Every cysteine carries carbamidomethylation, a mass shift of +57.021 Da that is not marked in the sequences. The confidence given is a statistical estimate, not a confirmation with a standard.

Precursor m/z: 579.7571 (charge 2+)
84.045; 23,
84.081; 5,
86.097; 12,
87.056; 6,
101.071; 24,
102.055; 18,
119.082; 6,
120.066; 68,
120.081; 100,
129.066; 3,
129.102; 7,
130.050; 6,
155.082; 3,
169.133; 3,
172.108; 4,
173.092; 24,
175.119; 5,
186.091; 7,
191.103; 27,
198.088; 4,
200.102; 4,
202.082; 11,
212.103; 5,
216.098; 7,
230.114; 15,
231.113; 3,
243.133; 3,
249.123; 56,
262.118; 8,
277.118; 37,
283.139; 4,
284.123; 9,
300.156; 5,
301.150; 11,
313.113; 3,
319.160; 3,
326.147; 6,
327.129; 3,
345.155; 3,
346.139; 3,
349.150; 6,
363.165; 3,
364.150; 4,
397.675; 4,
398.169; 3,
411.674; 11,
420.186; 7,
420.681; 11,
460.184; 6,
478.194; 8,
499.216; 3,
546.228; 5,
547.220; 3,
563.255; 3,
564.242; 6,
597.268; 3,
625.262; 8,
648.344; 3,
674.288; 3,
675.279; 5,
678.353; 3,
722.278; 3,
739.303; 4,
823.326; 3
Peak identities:
  120.066 y1
  191.103 y2
  319.160 y3
  277.118 b2
  364.150 b3
  478.194 b4
  625.262 b5
  739.303 b6
  102.055 y1-H2O
  173.092 y2-H2O
  301.150 y3-H2O
  346.139 b3-H2O
  460.184 b4-H2O
  722.278 b6-NH3
  823.326 b7-NH3
  249.123 a2
  597.268 a5
  172.108 internal-QA-CO
  198.088 internal-NT-H2O
  200.102 internal-QA
  202.082 internal-SN
  212.103 internal-TQ-H2O
  216.098 internal-NT
  230.114 internal-TQ
  262.118 internal-NF
  345.155 internal-FNT-H2O
  349.150 internal-SNF
  363.165 internal-FNT
  84.045 imm(E-H2O)
  87.056 imm(N)
  101.071 imm(Q)
  120.081 imm(F)
Proposed peptide: FESNFNTQAT (very strong, 99%)
Modifications: none
Formula: C50H71N13O19
Theoretical neutral mass: 1157.4989 Da
Precursor error: +0.6 ppm
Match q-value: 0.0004
Organism: Gallus gallus
Precursor neutral mass: 1157.500 Da
Peptide ends: one end was not made by the enzyme
Residues the ladder does not order: F1-E2

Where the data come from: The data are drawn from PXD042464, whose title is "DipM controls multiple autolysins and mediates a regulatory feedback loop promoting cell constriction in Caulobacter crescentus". This one is from Caulobacter vibrioides. The sample: strain: NA1000 derivative; material: cells; extract: anti-FLAG co-immunoprecipitation after formaldehyde crosslinking. Digestion of the proteins employed trypsin. Spectra were recorded on Q Exactive Plus using HCD fragmentation.